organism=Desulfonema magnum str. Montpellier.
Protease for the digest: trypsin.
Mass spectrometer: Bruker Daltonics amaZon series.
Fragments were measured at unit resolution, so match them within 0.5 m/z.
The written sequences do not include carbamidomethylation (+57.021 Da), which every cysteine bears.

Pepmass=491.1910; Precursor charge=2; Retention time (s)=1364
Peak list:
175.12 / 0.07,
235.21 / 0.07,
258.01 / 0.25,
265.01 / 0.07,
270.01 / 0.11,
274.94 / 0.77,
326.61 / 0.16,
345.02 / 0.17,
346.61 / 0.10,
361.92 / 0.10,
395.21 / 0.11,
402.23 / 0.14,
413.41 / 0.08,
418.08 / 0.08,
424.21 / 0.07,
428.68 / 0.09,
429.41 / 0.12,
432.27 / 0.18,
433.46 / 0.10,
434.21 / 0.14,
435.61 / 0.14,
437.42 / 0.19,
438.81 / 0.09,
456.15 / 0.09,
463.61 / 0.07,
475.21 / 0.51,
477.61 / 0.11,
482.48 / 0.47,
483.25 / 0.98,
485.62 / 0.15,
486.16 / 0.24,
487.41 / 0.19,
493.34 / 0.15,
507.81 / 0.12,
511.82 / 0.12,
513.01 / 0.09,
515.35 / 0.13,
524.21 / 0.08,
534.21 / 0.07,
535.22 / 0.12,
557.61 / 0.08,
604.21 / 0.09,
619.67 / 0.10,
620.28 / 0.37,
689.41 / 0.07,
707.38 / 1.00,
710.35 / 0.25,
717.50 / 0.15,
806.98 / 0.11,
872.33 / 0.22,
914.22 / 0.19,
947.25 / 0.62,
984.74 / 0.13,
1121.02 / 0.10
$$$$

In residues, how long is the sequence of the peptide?
8 amino acid residues.

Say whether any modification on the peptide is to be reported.
The answer is no.

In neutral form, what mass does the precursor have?
980.367 Da, obtained as 2 × (m/z − 1.00728).

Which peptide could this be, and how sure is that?
NCSMGPCR (98%)

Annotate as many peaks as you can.
  175.12 y(1)
  432.27 y(3)
  620.28 y(5)
  707.38 y(6)
  434.21 y(7)²⁺
  274.94 b(2)
  493.34 b(4)
  689.41 y(6)-H2O
  475.21 b(4)-H2O
  482.48 p-H2O²⁺

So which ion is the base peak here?
The peak at m/z 707.38 belongs to y(6), i.e. the last 6 residues (SMGPCR), charge 1+.

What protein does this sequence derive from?
Carbon monoxide dehydrogenase (cdhA2, A0A975BSU9), residues 64 to 71; number of other genes with the same peptide: 1.

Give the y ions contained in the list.
y1, y3, y5, y6 and y7.

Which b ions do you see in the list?
b2 and b4.